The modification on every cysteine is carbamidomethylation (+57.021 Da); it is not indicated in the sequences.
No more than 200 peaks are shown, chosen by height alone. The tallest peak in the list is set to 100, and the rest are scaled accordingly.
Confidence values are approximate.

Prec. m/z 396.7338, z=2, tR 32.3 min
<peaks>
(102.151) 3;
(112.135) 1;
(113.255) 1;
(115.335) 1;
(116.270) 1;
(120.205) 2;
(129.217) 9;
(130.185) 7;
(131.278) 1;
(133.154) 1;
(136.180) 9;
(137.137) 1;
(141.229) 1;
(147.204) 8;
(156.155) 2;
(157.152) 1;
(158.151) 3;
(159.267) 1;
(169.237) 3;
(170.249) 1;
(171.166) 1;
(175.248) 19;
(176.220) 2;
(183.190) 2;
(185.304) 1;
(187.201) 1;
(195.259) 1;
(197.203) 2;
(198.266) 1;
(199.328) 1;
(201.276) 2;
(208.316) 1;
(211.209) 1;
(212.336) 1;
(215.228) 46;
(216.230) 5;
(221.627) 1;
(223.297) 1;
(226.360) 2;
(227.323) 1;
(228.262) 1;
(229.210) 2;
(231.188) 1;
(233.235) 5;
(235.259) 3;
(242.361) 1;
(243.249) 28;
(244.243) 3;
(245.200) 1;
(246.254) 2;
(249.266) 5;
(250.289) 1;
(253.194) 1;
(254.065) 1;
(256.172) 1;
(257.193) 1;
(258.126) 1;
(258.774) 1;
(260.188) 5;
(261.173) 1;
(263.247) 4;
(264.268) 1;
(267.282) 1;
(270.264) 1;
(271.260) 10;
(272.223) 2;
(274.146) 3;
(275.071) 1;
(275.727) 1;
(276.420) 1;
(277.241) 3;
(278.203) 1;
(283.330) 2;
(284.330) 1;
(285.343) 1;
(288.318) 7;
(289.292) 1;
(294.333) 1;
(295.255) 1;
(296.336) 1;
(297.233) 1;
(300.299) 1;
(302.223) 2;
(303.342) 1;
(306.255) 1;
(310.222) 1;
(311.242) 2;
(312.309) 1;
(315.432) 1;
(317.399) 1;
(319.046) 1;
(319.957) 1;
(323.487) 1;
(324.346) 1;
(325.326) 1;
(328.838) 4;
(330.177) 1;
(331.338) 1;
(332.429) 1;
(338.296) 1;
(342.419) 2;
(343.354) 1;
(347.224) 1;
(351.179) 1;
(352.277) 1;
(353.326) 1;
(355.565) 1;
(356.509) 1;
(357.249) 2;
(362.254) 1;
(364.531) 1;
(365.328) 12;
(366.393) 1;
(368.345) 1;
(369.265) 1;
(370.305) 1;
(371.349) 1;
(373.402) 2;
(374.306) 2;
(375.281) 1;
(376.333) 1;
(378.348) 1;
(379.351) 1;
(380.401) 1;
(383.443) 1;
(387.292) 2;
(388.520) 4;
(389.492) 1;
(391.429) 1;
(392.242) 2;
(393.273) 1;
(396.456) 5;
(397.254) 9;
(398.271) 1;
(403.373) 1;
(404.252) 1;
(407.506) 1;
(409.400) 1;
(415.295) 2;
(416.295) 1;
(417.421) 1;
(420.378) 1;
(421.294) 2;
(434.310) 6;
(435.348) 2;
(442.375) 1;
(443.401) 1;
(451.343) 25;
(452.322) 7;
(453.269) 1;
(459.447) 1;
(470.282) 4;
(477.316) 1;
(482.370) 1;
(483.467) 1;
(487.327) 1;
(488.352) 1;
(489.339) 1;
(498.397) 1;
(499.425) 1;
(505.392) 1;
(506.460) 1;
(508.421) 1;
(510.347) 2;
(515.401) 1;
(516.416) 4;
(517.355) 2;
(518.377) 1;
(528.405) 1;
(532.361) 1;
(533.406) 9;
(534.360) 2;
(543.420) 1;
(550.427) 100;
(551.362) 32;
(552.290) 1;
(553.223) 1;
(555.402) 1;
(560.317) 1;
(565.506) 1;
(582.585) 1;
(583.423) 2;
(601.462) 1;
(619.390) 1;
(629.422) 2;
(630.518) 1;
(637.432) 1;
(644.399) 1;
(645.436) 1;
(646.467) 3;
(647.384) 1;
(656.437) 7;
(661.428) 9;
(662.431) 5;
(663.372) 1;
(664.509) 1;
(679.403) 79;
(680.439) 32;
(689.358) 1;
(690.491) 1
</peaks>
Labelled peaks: none made
Candidates: {"IEVYLR": "uncertain"}
Measured neutral mass: 791.453 Da

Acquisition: Sample details: run type: standard. The fragmentation method was HCD. No biological sample was used; the peptides were synthesised.